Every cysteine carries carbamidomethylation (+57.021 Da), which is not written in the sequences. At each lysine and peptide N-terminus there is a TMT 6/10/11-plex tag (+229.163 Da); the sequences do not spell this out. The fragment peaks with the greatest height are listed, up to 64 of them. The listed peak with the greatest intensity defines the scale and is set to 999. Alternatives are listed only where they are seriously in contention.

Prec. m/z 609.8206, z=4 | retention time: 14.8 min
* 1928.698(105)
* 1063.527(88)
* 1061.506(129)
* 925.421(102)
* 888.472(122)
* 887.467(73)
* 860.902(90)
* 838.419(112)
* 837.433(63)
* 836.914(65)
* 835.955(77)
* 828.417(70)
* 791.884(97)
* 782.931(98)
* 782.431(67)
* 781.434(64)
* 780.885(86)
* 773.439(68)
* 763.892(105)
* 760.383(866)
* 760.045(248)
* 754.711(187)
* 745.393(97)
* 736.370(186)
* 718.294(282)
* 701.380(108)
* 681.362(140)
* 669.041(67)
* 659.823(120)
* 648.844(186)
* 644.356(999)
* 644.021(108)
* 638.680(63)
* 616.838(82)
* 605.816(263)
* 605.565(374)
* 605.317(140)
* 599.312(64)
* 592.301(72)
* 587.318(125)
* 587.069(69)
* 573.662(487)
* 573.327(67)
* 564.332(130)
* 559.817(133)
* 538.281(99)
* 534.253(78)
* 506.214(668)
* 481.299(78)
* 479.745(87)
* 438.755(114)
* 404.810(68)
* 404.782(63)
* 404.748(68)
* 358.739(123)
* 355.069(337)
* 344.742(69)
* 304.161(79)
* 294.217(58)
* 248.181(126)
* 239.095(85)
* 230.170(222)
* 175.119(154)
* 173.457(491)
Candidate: KECLENEKPDGNCR [99%]
Elemental formula: C92[13C]12H173N26[15N]3O33S2; Mass error: +1.1 ppm; Intensity explained: 47%; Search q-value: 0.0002; Precursor neutral mass: 2435.253 Da; Order not shown by the fragments: L4-E5, P9-D10, G11-N12
Labelled peaks: 175.119 = y1 | 230.170 = tag ion | 294.217 = b1 2+ | 358.739 = b2 2+ | 438.755 = b3 2+ | 506.214 = y4 | 538.281 = y7 2+ | 559.817 = b5 2+ | 573.662 = b8 3+ | 605.317 = parent-H2O 4+ | 605.565 = parent-NH3 4+ | 605.816 = parent-NH3 4+ isotope | 616.838 = b6 2+ | 644.356 = b10 3+ | 659.823 = y9 2+ | 681.362 = b7 2+ | 701.380 = b12 3+ | 718.294 = y6 | 780.885 = y11 2+ | 860.902 = y12 2+ | 925.421 = y13 2+

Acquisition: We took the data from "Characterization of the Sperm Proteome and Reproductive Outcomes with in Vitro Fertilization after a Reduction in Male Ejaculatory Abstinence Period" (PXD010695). The material is from Homo sapiens. Sperm proteins digested with trypsin; label-free LC-MS/MS proteomics and analysis of lysine modifications (trimethyl, butyryl, propionyl, malonyl). Recorded for this sample: material: sperm from semen; clinical group: normal. The sample was digested using trypsin. MS2 spectra: HCD, acquired on Orbitrap Fusion.